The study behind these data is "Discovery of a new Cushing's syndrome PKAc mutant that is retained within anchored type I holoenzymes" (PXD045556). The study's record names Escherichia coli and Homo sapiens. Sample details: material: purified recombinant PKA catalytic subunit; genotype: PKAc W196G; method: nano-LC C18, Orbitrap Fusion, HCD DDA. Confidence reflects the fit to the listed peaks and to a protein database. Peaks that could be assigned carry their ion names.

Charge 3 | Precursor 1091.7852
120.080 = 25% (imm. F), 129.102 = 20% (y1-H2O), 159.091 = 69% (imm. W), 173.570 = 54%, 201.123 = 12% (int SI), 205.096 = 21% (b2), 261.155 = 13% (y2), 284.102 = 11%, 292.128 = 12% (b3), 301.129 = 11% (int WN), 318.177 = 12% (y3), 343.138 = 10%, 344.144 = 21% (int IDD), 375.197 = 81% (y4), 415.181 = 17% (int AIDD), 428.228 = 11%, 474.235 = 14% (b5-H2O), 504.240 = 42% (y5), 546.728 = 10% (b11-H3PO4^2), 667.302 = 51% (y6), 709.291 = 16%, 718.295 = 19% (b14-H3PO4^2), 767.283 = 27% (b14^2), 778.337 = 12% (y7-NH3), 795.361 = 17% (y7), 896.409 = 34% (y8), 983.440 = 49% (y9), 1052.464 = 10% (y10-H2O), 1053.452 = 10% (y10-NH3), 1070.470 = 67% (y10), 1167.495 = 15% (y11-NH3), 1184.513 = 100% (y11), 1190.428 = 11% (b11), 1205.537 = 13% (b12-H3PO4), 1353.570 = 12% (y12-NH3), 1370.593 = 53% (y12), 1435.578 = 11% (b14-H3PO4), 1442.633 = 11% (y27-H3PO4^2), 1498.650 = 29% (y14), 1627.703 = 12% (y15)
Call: FGSSIS[+79.9663]GS[+79.9663]HVAIDDIEGAWNSSTQYEGGNK
Assignment confidence: outside chance
Alternatives: FGSS[+79.9663]ISGS[+79.9663]HVAIDDIEGAWNSSTQYEGGNK, outside chance; FGSS[+79.9663]IS[+79.9663]GSHVAIDDIEGAWNSSTQYEGGNK, outside chance; FGS[+79.9663]SISGS[+79.9663]HVAIDDIEGAWNSSTQYEGGNK, outside chance